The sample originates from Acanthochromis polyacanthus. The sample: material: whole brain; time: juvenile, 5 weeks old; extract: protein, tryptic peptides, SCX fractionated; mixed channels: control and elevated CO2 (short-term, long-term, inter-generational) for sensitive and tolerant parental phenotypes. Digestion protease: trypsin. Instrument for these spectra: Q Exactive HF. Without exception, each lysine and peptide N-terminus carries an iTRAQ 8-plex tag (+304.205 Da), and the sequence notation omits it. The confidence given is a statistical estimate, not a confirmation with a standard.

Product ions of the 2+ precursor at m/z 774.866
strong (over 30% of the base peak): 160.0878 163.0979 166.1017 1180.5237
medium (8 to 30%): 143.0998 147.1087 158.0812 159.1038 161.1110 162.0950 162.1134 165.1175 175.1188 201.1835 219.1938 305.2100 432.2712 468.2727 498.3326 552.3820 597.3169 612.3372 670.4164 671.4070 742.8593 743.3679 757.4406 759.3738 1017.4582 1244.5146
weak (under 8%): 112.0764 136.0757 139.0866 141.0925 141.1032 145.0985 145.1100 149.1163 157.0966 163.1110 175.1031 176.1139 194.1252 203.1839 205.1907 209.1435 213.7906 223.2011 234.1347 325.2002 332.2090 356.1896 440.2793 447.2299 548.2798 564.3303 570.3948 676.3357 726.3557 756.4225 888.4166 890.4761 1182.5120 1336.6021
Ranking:
1. YEEM[Oxidation]QTSANR [0.90]
Modifications: oxidation on M4
Elemental formula: C56[13C]7H101N18[15N]O24S
Share of listed intensity explained: 16%
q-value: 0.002
Order not shown by the fragments: S7-N9
Annotation:
- 136.08: immonium Y
- 175.12: y1
- 305.21: cleaved tag
- 440.28: a1
- 447.23: y4
- 468.27: b1
- 548.28: y5
- 597.32: b2
- 676.34: y6
- 726.36: b3
- 759.37: y7-CH4SO
- 888.42: y8-CH4SO
- 1017.46: y9-CH4SO